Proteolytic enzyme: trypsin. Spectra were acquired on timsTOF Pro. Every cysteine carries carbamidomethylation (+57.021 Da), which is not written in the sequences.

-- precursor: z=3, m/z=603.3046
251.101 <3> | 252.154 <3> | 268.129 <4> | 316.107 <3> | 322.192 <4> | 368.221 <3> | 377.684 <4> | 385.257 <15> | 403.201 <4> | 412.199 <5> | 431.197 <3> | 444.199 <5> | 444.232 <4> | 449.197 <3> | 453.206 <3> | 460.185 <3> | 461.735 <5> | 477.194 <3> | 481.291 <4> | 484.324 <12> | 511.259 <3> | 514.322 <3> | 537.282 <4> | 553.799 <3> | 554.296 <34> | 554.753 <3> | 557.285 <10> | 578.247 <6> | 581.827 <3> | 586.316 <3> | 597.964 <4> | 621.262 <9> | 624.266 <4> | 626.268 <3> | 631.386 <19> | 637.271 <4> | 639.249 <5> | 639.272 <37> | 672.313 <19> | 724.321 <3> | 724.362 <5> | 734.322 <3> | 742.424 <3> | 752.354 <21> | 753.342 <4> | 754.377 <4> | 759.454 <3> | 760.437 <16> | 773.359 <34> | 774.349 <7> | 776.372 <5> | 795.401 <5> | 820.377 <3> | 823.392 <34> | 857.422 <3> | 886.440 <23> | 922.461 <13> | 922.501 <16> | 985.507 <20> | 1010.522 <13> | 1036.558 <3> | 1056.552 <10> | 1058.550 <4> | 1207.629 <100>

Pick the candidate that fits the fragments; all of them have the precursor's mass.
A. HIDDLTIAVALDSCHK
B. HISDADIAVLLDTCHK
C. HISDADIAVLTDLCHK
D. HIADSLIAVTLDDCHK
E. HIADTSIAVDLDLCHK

C, peptide HISDADIAVLTDLCHK. Matched ions (b and y): 3 for A, 12 for B, 14 for C, 2 for D and 4 for E.

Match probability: 99%
Peak assignments: 444.199 (y3), 557.285 (y4), 672.313 (y5), 773.359 (y6), 886.440 (y7), 985.507 (y8), 1056.552 (y9), 453.206 (b4), 639.272 (b6), 752.354 (b7), 823.392 (b8), 412.199 (b8^2), 922.461 (b9), 461.735 (b9^2), 621.262 (b6-H2O), 724.362 (a7), 795.401 (a8)